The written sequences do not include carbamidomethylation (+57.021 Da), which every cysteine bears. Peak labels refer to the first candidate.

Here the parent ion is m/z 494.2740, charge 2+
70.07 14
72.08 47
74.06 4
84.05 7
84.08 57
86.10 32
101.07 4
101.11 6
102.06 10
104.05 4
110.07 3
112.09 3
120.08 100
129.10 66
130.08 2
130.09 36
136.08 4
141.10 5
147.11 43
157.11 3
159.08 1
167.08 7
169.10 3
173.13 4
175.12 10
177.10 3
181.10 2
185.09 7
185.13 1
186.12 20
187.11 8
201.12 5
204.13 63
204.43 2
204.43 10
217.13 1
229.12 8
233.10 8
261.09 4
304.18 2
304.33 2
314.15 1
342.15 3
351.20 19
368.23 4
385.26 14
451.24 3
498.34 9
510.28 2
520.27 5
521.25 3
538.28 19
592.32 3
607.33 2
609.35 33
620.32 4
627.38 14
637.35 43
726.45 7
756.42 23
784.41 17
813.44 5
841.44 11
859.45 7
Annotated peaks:
72.08 → V immonium
84.08 → K-NH3 immonium
101.11 → K immonium
112.09 → R-NH3 immonium
120.08 → F immonium
129.10 → y1-H2O
130.09 → y1-NH3
147.11 → y1
186.12 → y2-H2O
187.11 → y2-NH3
204.13 → y2
304.18 → b2
351.20 → y3
451.24 → b3
510.28 → a4
520.27 → b4-H2O
521.25 → b4-NH3
538.28 → b4
609.35 → a5
620.32 → b5-NH3
637.35 → b5
756.42 → a6
784.41 → b6
813.44 → a7
841.44 → b7
Peptide call: RFFSVFGK (0.99)
PTMs: none
Error: -0.3 ppm
Backbone bonds with an ion: 6 of 7
Precursor neutral mass: 986.533 Da
Order not shown by the fragments: R1-F2

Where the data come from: Digested with trypsin. Mass spectrometer used: Q Exactive.